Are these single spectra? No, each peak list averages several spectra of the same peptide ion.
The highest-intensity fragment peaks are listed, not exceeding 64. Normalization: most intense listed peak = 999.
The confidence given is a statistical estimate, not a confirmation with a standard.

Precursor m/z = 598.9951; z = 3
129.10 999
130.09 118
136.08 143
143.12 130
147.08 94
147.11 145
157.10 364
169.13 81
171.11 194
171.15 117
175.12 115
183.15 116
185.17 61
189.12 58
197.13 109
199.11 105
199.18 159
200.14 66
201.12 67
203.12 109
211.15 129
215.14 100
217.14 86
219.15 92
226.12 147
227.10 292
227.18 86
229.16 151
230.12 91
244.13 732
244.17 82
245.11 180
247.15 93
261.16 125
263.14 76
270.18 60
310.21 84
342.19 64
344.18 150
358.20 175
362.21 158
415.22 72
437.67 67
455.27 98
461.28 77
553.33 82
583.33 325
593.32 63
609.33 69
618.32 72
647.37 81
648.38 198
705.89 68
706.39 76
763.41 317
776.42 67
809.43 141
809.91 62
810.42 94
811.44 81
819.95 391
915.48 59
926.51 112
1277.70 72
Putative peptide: [Carbamyl]-ILDDLRHLESVVTNK
Confidence: firm, 99%
Theoretical neutral mass: 1793.9636 Da | Bonds covered: 11 of 14 | Organism: Escherichia coli | Order not fixed by the main ion series: L5-L8
Annotated peaks: a1 (129.10); y1-NH3 (130.09); y1 (147.11); b1 (157.10); int(VT) (201.12); y2-NH3 (244.13); y2 (261.16); b2 (270.18); y3 (362.21); int(ESVV) (415.22); y4 (461.28); y10-NH3(2+) (583.33); parent-NH3(3+) (593.32); b10-H2O(2+) (609.33); b10(2+) (618.32); y6 (647.37); y11(2+) (648.38); y12(2+) (705.89); y12(2+) iso1 (706.39); y13(2+) (763.41); y7 (776.42); y14-NH3(2+) (811.44); y14(2+) (819.95)

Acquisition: The sample was sourced from Escherichia coli. Spectra were acquired by HCD fragmentation.